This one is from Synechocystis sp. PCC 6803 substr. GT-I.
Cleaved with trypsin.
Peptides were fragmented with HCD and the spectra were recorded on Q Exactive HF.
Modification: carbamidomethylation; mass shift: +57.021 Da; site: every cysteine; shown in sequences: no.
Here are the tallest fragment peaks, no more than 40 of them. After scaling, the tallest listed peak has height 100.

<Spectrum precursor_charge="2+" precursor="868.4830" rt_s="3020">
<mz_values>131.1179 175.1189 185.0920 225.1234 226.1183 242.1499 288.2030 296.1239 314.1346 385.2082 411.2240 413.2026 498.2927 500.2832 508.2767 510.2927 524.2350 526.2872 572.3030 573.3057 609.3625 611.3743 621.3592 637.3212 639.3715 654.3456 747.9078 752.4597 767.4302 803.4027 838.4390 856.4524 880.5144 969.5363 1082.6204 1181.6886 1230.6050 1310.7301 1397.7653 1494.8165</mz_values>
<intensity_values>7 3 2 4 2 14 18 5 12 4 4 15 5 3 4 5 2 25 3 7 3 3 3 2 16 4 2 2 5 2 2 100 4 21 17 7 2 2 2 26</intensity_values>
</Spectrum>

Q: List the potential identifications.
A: LQPSEVLIPTSAPDIR, 0.99

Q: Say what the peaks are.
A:
y(1) 175.1189
y(2) 288.2030
y(4) 500.2832
y(8) 856.4524
y(9) 969.5363
y(10) 1082.6204
y(11) 1181.6886
y(12) 1310.7301
y(13) 1397.7653
y(14) 1494.8165
y(14)++ 747.9078
b(2) 242.1499
b(6) 654.3456
b(7) 767.4302
b(8) 880.5144
y(8)-H2O 838.4390
b(2)-NH3 225.1234
b(6)-NH3 637.3212
PS internal 185.0920
QP internal 226.1183
PSE-H2O internal 296.1239
PSE internal 314.1346
PSEV internal 413.2026
PSEVL internal 526.2872
PSEVLI internal 639.3715